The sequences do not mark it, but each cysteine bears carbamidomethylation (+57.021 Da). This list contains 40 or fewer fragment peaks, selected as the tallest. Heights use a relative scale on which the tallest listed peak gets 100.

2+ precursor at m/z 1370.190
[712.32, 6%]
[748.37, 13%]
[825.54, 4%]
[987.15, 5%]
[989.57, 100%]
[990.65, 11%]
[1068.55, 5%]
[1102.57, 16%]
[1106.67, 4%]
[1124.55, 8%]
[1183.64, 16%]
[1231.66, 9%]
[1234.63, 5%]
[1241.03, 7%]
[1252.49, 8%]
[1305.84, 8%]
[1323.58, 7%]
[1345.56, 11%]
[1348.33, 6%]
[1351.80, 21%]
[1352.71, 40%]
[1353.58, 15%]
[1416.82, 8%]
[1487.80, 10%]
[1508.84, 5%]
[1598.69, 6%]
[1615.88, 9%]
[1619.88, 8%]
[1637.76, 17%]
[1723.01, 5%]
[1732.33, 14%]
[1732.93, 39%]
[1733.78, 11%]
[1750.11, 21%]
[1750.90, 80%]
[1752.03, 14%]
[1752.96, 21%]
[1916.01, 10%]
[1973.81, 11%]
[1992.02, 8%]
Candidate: DLNMDCIIAEIKAQYDDIVTRSR
Confidence: unlikely
Observed mass: 2738.365 Da
Fragment ions: {"1124.55": "y9", "1252.49": "y10", "1323.58": "y11", "1416.82": "b12", "1487.80": "b13", "1615.88": "b14", "1106.67": "y9-H2O", "1234.63": "y10-H2O", "1305.84": "y11-H2O", "987.15": "y17-H2O++", "1598.69": "b14-NH3", "1992.02": "b17-NH3", "1750.90": "a15"}

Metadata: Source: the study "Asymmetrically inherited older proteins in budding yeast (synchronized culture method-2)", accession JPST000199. Taxon: Saccharomyces cerevisiae. Recorded for this sample: run type: fraction series; material: daughter cells; time: one synchronized cell cycle from virgin G1 cells; fraction: 3. The protease here was trypsin. The experiment used LTQ Orbitrap as its mass spectrometer. Fragment tolerance: 0.5 m/z.